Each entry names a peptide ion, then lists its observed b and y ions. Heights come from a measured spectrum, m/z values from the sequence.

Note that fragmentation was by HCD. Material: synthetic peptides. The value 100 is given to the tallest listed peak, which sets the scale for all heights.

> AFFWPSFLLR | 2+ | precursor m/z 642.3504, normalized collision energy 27
175.119, 2.0 "y1"
219.113, 21.0 "b2"
366.181, 21.0 "b3"
366.724, 7.0 "y6(2+)"
401.287, 2.0 "y3"
459.763, 5.0 "y7(2+)"
548.355, 3.0 "y4"
552.261, 6.0 "b4"
635.388, 5.0 "y5"
732.440, 100.0 "y6"
918.520, 23.0 "y7"
1065.588, 16.0 "y8"

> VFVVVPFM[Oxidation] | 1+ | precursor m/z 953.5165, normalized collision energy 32
166.053, 16.0 "y1"
247.144, 34.0 "b2"
313.122, 29.0 "y2"
346.213, 77.0 "b3"
410.174, 100.0 "y3"
445.281, 36.0 "b4"
509.243, 14.0 "y4"

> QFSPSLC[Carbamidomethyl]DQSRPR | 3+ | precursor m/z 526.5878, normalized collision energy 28
175.119, 3.0 "y1"
272.172, 4.0 "y2"
276.134, 8.0 "b2"
322.185, 11.0 "y5(2+)"
363.166, 4.0 "b3"
379.699, 3.0 "y6(2+)"
459.714, 17.0 "y7(2+)"
460.219, 9.0 "b4"
516.256, 18.0 "y8(2+)"
559.772, 41.0 "y9(2+)"
608.299, 100.0 "y10(2+)"
651.815, 87.0 "y11(2+)"
725.349, 14.0 "y12(2+)"